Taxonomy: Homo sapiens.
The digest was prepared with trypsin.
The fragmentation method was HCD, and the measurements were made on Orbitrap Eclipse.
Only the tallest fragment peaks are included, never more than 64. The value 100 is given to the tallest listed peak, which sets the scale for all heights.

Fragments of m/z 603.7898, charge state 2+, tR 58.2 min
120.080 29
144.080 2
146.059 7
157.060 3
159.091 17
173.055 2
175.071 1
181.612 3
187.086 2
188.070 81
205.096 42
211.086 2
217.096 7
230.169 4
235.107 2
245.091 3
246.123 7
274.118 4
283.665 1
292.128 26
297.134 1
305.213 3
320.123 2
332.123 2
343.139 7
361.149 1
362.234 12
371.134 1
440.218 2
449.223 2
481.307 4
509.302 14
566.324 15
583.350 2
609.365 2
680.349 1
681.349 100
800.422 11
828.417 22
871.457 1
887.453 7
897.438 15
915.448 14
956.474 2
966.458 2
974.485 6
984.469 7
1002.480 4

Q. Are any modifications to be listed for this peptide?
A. Yes - a TMTpro tag on the N-terminus.

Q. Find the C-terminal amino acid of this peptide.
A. Tryptophan, symbol W.

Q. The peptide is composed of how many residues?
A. 8 residues in total.

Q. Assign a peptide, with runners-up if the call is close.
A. [TMTpro]-GFGDFSSW
ID confidence: almost certain

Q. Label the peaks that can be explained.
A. 205.10: y1, 292.13: y2, 362.23: b1, 509.30: b2, 566.32: b3, 681.35: b4, 828.42: b5, 915.45: b6, 1002.48: b7, 187.09: y1-H2O, 274.12: y2-H2O, 361.15: y3-H2O, 897.44: b6-H2O, 984.47: b7-H2O, 481.31: a2, 800.42: a5, 887.45: a6, 974.49: a7, 157.06: internal-SS-H2O, 173.06: internal-GD, 175.07: internal-SS, 217.10: internal-FS-H2O, 235.11: internal-FS, 320.12: internal-FGD, 120.08: imm. F, 159.09: imm. W, 305.21: tag ion

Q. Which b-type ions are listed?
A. b1, b2, b3, b4, b5, b6 and b7.